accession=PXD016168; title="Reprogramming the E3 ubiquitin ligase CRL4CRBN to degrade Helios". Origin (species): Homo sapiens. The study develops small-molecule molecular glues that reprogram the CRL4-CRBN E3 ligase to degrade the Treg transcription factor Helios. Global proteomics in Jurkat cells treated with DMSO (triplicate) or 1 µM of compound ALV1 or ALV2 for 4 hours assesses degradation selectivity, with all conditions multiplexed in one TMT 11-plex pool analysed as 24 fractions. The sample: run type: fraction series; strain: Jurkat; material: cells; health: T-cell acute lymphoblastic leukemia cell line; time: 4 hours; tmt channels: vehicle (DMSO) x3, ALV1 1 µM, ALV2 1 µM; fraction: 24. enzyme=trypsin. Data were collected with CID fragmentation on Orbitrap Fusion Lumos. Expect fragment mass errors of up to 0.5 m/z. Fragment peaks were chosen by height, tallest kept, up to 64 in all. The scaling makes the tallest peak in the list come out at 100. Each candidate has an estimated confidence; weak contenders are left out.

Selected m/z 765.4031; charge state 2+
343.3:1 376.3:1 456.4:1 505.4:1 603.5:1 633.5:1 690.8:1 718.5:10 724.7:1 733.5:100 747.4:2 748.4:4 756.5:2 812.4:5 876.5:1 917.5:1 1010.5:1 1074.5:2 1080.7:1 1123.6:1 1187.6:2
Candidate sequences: {"(+229.16)-LLFDQAYQM(+15.99)R": 0.90}
PTMs: a TMT 6/10/11-plex tag on the N-terminus and oxidation on M9; Calculated monoisotopic mass: 1528.7911 Da; Precursor error: +0.4 ppm; Protein's organism: Homo sapiens; Neutral mass: 1528.792 Da
Assignments:
343.3 1 unknown
376.3 1 unknown
456.4 1 b2
505.4 1 unknown
603.5 1 b3
633.5 1 unknown
690.8 1 unknown
718.5 10 b4
724.7 1 unknown
733.5 100 unknown
747.4 2 unknown
748.4 4 unknown
756.5 2 unknown
812.4 5 y6
876.5 1 unknown
917.5 1 unknown
1010.5 1 unknown
1074.5 2 unknown
1080.7 1 b7
1123.6 1 unknown
1187.6 2 unknown